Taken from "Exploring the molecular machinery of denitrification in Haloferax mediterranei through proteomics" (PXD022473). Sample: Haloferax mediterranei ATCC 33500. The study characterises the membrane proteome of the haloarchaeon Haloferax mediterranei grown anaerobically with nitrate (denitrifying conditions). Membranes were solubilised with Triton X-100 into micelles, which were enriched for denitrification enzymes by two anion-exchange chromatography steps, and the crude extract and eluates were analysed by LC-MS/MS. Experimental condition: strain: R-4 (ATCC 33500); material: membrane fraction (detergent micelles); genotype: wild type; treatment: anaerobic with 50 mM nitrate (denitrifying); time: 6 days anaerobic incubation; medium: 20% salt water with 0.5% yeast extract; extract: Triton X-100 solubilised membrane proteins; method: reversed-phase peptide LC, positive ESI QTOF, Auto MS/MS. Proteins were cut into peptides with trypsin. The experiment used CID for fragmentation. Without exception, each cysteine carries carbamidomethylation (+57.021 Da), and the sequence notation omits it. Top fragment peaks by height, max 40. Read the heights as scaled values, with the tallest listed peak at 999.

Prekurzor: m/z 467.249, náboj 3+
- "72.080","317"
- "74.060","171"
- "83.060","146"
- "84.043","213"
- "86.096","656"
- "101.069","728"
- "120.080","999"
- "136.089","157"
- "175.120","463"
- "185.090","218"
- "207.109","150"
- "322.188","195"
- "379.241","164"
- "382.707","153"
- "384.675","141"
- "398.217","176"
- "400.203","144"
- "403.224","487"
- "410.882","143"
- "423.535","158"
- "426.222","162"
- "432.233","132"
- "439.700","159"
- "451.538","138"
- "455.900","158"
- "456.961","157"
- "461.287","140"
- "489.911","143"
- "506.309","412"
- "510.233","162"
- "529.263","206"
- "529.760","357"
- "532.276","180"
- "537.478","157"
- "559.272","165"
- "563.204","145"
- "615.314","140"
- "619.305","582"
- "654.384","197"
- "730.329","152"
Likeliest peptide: AIHALFQSELDR
Conf.: near certain, 99%
Other contenders: none
Chemical formula: C62H98N18O19
Calculated monoisotopic mass: 1398.7256 Da
From protein: Uncharacterized protein (HFX_2889, I3R8J9)
Taxon: Haloferax mediterranei
Precursor neutral mass: 1398.725 Da
Peak annotations: 120.080 [imm. F], 86.096 [imm. L/I], 619.305 [y5+], 403.224 [y3+], 175.120 [y1+], 506.309 [b5+], 322.188 [b3+], 532.276 [y4+], 426.222 [b8-NH3++], 382.707 [b7-NH3++], 730.329 [y6-NH3+]